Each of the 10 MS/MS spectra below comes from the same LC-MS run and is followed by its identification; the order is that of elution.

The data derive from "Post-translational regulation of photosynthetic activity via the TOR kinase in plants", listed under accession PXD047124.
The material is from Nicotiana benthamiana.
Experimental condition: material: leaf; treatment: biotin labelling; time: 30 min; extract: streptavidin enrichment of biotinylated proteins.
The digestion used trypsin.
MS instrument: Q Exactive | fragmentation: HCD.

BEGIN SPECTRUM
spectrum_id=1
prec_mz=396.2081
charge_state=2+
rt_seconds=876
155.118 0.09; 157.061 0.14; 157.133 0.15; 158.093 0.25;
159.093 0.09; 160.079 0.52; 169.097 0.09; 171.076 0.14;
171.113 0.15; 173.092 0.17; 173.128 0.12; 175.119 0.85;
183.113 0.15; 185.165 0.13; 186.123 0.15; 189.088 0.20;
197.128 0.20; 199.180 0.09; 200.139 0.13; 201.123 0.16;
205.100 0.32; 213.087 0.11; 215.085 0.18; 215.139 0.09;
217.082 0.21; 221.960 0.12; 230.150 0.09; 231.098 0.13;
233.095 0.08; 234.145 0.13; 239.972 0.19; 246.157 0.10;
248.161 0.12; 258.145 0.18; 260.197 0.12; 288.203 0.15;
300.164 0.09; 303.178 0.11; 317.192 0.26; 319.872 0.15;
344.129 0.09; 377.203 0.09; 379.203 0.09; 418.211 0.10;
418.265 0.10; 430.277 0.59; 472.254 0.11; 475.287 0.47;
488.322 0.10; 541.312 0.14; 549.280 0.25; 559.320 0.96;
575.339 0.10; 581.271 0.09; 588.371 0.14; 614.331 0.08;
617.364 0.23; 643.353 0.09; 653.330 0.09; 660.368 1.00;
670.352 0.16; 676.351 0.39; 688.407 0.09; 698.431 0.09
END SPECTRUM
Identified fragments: 175.12 (y1), 246.16 (y2), 317.19 (y3), 430.28 (y4), 559.32 (y5), 660.37 (y6), 233.10 (b2), 158.09 (y1-NH3), 300.16 (y3-NH3), 541.31 (y5-H2O), 215.09 (b2-H2O), 344.13 (b3-H2O), 205.10 (a2)
Candidate: MTELAAR
Confidence: 99%
Not ruled out: none in contention
Monoisotopic mass: 790.4007 Da
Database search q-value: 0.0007
Precursor neutral mass: 790.402 Da
Order not fixed by the main ion series: none

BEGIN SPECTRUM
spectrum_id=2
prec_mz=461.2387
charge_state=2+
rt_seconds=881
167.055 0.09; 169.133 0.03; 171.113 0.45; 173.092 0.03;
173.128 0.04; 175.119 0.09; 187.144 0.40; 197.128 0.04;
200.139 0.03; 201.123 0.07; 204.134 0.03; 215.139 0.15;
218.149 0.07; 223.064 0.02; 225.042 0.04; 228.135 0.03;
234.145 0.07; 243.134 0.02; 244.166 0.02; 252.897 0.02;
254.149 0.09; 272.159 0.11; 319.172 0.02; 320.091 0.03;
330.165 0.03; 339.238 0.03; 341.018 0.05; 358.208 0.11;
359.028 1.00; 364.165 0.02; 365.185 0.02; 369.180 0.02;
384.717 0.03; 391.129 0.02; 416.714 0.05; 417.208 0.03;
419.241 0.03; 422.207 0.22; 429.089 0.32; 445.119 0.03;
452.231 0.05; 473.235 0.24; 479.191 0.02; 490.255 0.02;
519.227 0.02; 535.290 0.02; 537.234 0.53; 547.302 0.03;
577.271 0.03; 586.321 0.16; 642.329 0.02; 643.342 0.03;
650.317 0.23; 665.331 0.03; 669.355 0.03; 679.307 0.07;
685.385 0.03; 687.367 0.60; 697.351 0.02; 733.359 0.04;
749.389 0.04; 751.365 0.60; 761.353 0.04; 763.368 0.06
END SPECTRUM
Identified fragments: 218.15 (y2), 365.19 (y3), 422.21 (y4), 537.23 (y5), 650.32 (y6), 751.37 (y7), 171.11 (b2), 272.16 (b3), 200.14 (y2-H2O), 201.12 (y2-NH3), 358.21 (y4-CH4SO), 473.24 (y5-CH4SO), 519.23 (y5-H2O), 586.32 (y6-CH4SO), 687.37 (y7-CH4SO), 733.36 (y7-H2O), 416.71 (y8-H2O^2), 417.21 (y8-NH3^2), 254.15 (b3-H2O), 244.17 (a3), 452.23 (prec-H2O^2), 320.09 (internal-DGM(+15.99)), 330.17 (internal-TLD), 391.13 (internal-DGM(+15.99)A)
Candidate: AVTLDGM(+15.99)AK
Confidence: 99%
Not ruled out: none in contention
Monoisotopic mass: 920.4637 Da
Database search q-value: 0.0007
Precursor neutral mass: 920.463 Da
Order not fixed by the main ion series: A1-V2, A8-K9

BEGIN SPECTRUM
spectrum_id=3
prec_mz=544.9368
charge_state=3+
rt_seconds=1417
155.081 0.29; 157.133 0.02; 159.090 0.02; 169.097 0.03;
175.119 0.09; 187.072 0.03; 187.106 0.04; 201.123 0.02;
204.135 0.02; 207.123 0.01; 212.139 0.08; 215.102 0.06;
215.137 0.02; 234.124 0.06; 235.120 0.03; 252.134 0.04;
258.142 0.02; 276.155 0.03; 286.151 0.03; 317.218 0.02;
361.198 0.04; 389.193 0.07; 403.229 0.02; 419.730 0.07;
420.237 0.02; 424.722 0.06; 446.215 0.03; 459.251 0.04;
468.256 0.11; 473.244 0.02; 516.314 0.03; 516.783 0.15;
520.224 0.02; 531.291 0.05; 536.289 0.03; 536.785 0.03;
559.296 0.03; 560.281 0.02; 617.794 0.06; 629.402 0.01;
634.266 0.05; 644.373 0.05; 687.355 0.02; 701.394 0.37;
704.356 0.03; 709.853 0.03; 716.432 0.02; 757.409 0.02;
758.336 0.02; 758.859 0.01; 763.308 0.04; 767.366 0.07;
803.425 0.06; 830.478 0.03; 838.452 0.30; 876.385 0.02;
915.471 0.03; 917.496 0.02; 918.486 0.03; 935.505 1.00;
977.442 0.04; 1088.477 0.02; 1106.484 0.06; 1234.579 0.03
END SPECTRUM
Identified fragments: 276.16 (y2), 520.22 (y4), 634.27 (y5), 763.31 (y6), 977.44 (y8), 1106.48 (y9), 1234.58 (y10), 617.79 (y10^2), 709.85 (y12^2), 767.37 (y13^2), 215.10 (b2), 757.41 (b7), 1088.48 (y9-H2O), 758.86 (y13-NH3^2), 187.11 (a2), 258.14 (a3)
Candidate: VDAIKETLENDEEK
Confidence: 90%
Not ruled out: none in contention
Monoisotopic mass: 1631.7890 Da
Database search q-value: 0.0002
Precursor neutral mass: 1631.789 Da
Order not fixed by the main ion series: A3-I4, D11-E12, E13-K14

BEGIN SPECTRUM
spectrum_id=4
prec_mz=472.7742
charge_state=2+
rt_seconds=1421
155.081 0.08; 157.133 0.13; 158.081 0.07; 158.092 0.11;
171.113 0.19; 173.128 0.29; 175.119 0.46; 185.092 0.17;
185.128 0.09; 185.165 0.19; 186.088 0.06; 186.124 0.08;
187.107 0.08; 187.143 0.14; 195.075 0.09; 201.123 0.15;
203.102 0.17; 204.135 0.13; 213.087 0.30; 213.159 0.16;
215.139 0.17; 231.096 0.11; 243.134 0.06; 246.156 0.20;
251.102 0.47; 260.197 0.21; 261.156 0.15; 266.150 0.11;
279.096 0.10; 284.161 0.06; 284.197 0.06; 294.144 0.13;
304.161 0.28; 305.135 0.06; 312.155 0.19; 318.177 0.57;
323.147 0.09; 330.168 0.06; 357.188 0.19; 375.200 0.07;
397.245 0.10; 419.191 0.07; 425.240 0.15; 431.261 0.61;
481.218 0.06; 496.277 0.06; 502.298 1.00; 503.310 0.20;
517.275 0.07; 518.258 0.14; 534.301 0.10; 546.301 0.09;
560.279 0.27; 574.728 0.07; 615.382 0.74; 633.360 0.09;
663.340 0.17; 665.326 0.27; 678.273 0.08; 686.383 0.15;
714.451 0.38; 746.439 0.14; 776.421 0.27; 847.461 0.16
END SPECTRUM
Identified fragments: 204.14 (y2), 261.16 (y3), 318.18 (y4), 431.26 (y5), 502.30 (y6), 615.38 (y7), 714.45 (y8), 231.10 (b2), 330.17 (b3), 186.12 (y2-H2O), 187.11 (y2-NH3), 213.09 (b2-H2O), 312.16 (b3-H2O), 425.24 (b4-H2O), 496.28 (b5-H2O), 203.10 (a2), 284.20 (internal-VLA)
Candidate: ETVLALGGGK
Confidence: 99%
Not ruled out: none in contention
Monoisotopic mass: 943.5338 Da
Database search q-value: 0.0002
Precursor neutral mass: 943.534 Da
Order not fixed by the main ion series: E1-T2, G9-K10

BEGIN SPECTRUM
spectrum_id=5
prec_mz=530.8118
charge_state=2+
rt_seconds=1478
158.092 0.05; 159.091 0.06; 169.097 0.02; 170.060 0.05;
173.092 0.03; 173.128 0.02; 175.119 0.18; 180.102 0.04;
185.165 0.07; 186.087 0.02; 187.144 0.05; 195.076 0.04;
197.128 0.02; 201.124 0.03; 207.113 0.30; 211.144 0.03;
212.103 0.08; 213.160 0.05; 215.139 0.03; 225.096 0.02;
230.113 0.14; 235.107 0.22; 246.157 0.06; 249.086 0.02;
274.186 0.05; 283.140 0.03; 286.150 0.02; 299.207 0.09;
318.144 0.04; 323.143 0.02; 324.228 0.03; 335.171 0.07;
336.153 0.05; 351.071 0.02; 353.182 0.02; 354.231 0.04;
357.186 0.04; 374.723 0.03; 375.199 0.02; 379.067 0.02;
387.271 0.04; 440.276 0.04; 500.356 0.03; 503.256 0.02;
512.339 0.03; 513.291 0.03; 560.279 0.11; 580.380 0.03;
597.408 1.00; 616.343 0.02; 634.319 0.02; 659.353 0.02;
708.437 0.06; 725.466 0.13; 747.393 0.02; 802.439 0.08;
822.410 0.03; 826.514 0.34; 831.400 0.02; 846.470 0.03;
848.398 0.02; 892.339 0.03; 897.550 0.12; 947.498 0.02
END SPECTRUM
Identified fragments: 175.12 (y1), 274.19 (y2), 387.27 (y3), 500.36 (y4), 597.41 (y5), 299.21 (y5^2), 725.47 (y6), 826.51 (y7), 897.55 (y8), 235.11 (b2), 336.15 (b3), 158.09 (y1-NH3), 580.38 (y5-NH3), 708.44 (y6-NH3), 440.28 (y8-H2O^2), 318.14 (b3-H2O), 207.11 (a2), 173.09 (internal-AT), 185.17 (internal-IV-CO), 211.14 (internal-PL), 212.10 (internal-TQ-H2O), 213.16 (internal-IV), 230.11 (internal-TQ), 324.23 (internal-PLI)
Candidate: YATQPLIVR
Confidence: 99%
Not ruled out: none in contention
Monoisotopic mass: 1059.6077 Da
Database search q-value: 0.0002
Precursor neutral mass: 1059.609 Da
Order not fixed by the main ion series: none

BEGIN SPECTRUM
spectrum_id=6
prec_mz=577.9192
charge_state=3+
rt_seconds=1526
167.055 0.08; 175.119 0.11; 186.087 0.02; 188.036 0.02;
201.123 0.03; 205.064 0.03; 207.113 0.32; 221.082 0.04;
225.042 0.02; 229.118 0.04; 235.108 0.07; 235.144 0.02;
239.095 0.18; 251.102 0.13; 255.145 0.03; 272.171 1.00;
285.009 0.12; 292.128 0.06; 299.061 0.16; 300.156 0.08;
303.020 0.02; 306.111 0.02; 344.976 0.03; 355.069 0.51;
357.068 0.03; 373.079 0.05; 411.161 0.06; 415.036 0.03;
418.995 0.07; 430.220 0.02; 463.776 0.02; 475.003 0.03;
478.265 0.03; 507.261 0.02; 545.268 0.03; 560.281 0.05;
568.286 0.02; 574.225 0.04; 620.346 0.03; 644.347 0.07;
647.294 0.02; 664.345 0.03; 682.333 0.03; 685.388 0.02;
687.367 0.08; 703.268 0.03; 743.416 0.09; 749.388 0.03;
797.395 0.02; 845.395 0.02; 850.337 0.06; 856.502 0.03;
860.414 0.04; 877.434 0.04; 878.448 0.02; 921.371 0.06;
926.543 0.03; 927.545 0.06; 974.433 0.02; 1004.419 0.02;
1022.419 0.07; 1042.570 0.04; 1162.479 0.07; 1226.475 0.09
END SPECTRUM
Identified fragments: 175.12 (y1), 272.17 (y2), 545.27 (y5), 682.33 (y6), 845.40 (y7), 974.43 (y8), 647.29 (y11^2), 235.11 (b2), 292.13 (b3), 255.15 (y2-NH3), 207.11 (a2), 306.11 (internal-GM(+15.99)T), 411.16 (internal-HGTD)
Candidate: AYGM(+15.99)TAFEYHGTDPR
Confidence: 99%
Not ruled out: none in contention
Monoisotopic mass: 1730.7359 Da
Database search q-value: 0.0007
Precursor neutral mass: 1730.736 Da
Order not fixed by the main ion series: A1-Y2, T5-F7, G11-D13

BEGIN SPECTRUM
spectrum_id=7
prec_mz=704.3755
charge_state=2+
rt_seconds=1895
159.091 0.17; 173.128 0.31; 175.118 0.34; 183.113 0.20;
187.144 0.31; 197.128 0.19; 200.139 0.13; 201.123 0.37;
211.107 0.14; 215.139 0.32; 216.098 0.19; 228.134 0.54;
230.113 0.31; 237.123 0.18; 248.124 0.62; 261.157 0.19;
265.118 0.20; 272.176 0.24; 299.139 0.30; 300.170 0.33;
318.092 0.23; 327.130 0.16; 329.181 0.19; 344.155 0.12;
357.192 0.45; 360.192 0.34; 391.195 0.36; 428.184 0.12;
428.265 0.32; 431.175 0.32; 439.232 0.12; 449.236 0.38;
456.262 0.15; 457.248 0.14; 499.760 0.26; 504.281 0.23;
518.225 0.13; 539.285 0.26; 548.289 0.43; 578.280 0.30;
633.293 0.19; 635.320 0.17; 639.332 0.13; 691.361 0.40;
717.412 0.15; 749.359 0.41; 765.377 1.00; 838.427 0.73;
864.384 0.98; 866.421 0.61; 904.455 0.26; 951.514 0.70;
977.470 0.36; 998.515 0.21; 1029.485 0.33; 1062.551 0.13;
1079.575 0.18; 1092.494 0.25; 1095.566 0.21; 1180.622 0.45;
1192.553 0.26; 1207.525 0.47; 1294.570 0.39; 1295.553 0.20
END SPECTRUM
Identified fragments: 261.16 (y2), 449.24 (y4), 578.28 (y5), 691.36 (y6), 838.43 (y7), 951.51 (y8), 1079.58 (y9), 1180.62 (y10), 228.13 (b2), 329.18 (b3), 457.25 (b4), 1062.55 (y9-NH3), 639.33 (y11-NH3^2), 211.11 (b2-NH3), 439.23 (b4-H2O), 200.14 (a2), 344.16 (internal-NTQ)
Candidate: INTQLFLESTNK
Confidence: 99%
Not ruled out: none in contention
Monoisotopic mass: 1406.7405 Da
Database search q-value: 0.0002
Precursor neutral mass: 1406.736 Da
Order not fixed by the main ion series: I1-N2, S9-T10, N11-K12
Likely interfering peptide: LTYYTPEYQTK, 2+, precursor 703.85. Ions: 215.14 (b2), 539.29 (y4), 765.38 (y6), 866.42 (y7), 1029.49 (y8), 1192.55 (y9)

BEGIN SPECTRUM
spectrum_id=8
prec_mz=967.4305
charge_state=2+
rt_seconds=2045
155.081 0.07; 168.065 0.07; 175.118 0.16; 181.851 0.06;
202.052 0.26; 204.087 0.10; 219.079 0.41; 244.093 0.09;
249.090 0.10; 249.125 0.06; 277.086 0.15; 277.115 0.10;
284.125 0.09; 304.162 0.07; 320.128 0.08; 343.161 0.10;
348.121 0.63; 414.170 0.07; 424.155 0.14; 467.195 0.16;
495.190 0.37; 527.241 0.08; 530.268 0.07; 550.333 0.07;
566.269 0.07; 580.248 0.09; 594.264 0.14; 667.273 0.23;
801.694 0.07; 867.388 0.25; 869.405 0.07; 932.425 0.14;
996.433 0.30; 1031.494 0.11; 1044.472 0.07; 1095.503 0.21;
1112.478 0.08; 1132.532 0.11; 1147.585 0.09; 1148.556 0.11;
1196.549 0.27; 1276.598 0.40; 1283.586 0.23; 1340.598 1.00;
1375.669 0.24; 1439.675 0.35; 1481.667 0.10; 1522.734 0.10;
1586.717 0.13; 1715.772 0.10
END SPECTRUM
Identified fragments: 175.12 (y1), 304.16 (y2), 580.25 (y4), 667.27 (y5), 867.39 (y7), 996.43 (y8), 1095.50 (y9), 1196.55 (y10), 1283.59 (y11), 1340.60 (y12), 1439.68 (y13), 1586.72 (y14), 1715.77 (y15), 219.08 (b2), 348.12 (b3), 495.19 (b4), 594.26 (b5), 1276.60 (y12-CH4SO), 1375.67 (y13-CH4SO), 1522.73 (y14-CH4SO), 155.08 (b2-CH4SO), 284.13 (b3-CH4SO), 320.13 (a3), 467.20 (a4), 566.27 (a5), 249.09 (internal-M(+15.99)E-CO), 277.09 (internal-M(+15.99)E), 424.16 (internal-M(+15.99)EF)
Candidate: AM(+15.99)EFVGSTVESLSM(+15.99)EER
Confidence: 99%
Not ruled out: none in contention
Monoisotopic mass: 1932.8445 Da
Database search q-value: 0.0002
Precursor neutral mass: 1932.846 Da
Order not fixed by the main ion series: A1-M2, S11-L12, M14-E15

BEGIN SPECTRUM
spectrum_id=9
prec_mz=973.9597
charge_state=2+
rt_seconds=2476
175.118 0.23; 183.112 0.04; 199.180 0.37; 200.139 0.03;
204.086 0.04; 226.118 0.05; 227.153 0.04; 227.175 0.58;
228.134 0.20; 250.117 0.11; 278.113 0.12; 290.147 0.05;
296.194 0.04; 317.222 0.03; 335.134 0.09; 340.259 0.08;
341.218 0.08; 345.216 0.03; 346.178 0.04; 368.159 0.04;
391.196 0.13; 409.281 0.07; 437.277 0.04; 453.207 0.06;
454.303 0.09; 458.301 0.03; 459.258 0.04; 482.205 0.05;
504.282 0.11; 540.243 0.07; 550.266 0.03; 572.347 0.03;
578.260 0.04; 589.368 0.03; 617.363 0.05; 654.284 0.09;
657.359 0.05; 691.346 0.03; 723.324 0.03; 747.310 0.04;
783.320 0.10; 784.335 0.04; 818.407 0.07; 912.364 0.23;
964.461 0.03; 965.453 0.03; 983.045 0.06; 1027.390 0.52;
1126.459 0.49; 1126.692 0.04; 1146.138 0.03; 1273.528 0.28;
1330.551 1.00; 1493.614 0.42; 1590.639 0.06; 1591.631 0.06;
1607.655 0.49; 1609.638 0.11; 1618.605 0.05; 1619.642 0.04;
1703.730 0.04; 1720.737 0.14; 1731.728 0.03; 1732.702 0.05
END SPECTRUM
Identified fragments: 175.12 (y1), 290.15 (y2), 453.21 (y3), 540.24 (y4), 654.28 (y5), 783.32 (y6), 912.36 (y7), 1027.39 (y8), 1126.46 (y9), 1273.53 (y10), 1330.55 (y11), 1493.61 (y12), 747.31 (y12^2), 1607.66 (y13), 1720.74 (y14), 227.18 (b2), 340.26 (b3), 454.30 (b4), 617.36 (b5), 1590.64 (y13-NH3), 437.28 (b4-NH3), 657.36 (b6-NH3), 199.18 (a2), 589.37 (a5), 200.14 (internal-IN-CO), 228.13 (internal-IN), 250.12 (internal-NY-CO), 278.11 (internal-NY), 335.13 (internal-NYG), 341.22 (internal-LIN), 368.16 (internal-YGF), 391.20 (internal-INY), 482.21 (internal-NYGF), 504.28 (internal-LINY), 1591.63 (y13-NH3 isotope)
Candidate: LLINYGFVDEENSYDR
Confidence: 99%
Not ruled out: none in contention
Monoisotopic mass: 1945.9058 Da
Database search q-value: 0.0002
Precursor neutral mass: 1945.905 Da
Order not fixed by the main ion series: none

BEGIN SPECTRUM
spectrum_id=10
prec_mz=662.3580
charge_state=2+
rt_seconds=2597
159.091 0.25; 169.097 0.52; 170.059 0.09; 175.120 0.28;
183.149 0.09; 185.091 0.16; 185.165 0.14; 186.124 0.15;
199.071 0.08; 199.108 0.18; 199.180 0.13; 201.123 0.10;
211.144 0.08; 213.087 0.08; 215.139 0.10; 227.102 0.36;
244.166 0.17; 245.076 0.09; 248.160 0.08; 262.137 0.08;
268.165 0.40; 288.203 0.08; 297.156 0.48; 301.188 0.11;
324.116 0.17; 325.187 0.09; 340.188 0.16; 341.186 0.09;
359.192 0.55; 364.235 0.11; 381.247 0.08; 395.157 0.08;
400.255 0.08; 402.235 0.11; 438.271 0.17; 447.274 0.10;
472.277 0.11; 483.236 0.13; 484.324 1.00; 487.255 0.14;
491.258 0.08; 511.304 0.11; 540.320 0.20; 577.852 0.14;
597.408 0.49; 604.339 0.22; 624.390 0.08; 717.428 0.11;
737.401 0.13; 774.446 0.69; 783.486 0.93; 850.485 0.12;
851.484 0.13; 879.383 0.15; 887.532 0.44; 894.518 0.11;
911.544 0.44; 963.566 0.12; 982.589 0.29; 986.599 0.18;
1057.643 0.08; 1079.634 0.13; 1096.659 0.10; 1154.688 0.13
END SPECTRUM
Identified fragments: 175.12 (y1), 288.20 (y2), 484.32 (y4), 597.41 (y5), 783.49 (y6), 911.54 (y7), 982.59 (y8), 1079.63 (y9), 540.32 (y9^2), 245.08 (b2), 894.52 (y7-NH3), 324.12 (b3-H2O), 395.16 (b4-H2O), 297.16 (internal-PAQ), 483.24 (internal-PAQW), 159.09 (imm W)
Candidate: EDPAQWIPVLR
Confidence: 99%
Not ruled out: none in contention
Monoisotopic mass: 1322.6983 Da
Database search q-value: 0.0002
Precursor neutral mass: 1322.701 Da
Order not fixed by the main ion series: E1-D2, P8-V9